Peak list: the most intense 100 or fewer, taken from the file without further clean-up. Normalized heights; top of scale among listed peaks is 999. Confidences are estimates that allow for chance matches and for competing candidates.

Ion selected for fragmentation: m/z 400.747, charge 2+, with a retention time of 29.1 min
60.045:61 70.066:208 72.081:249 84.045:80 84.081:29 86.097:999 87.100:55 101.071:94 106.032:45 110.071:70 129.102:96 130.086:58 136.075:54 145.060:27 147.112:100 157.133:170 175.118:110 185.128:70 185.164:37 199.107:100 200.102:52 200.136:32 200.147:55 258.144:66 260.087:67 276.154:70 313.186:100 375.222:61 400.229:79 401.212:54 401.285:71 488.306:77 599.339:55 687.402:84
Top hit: LAQLVEK
Confidence: secure, 99%
Molecular formula: C36H65N9O11 | Monoisotopic mass: 799.4804 Da | Explained intensity: 71% | Cleavages seen: 6 of 6 | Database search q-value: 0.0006 | Organism: Bos taurus | Observed mass: 799.479 Da | Residues the ladder does not order: none
Fragment matches:
mz,ion
72.081,immonium V
84.045,immonium E-H2O
84.081,immonium K-NH3
86.097,immonium L/I
87.100,immonium L/I 13C
101.071,immonium Q
129.102,y1-H2O
130.086,y1-NH3
147.112,y1
157.133,a2
185.128,b2
200.102,int. AQ
258.144,y2-H2O
276.154,y2
313.186,b3
375.222,y3
488.306,y4
599.339,y5-NH3
687.402,y6

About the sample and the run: The material is from Bos taurus. Experimental condition: strain: TBL20 (BL20 infected with Theileria annulata Hissar); material: extracellular vesicles from culture supernatant; treatment: Theileria annulata infection; time: 12 hours conditioning; medium: RPMI with 20% EV-depleted fetal calf serum; extract: ultracentrifugation EV pellet, tryptic digest. Digestion protease: trypsin. For these measurements the instrument was Q Exactive.